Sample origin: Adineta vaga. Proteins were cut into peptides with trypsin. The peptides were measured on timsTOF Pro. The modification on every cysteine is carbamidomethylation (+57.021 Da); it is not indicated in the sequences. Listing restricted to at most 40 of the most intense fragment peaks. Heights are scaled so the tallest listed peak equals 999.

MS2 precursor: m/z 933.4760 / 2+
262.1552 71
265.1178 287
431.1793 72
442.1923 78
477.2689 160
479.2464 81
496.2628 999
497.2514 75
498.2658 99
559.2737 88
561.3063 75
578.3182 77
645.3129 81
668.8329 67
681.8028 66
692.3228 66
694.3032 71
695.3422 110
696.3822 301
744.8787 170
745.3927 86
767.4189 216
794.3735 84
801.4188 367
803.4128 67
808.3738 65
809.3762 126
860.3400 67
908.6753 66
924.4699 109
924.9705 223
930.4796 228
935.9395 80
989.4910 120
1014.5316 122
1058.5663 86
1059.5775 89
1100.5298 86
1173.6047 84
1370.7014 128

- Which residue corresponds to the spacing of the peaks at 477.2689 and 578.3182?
  A residue mass of 101.0477, that of threonine (T), matches the observed gap of 101.0493.

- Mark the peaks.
    262.1552 y2 +SR
  496.2628 y4 +PH
  696.3822 y6 +SL
  767.4189 y7 +A
  930.4796 y8 +Y
  1058.5663 y9 +K
  1173.6047 y10 +D
  695.3422 y12^2+ +TD
  744.8787 y13^2+ +V
  801.4188 y14^2+ +I
  265.1178 b2 +TY
  477.2689 b4 +IV
  578.3182 b5 +T
  808.3738 b7 +DD
  1370.7014 b12
  924.4699 precursor-H2O^2+
  924.9705 precursor-NH3^2+
  431.1793 internal VTDD
  1059.5775 y9 isotope

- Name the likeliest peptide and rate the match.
  TYIVTDDKYASLPHSR (99%)

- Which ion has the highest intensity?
  At m/z 496.2628 the ion is y4, which denotes the last 4 residues (PHSR), charge 1+.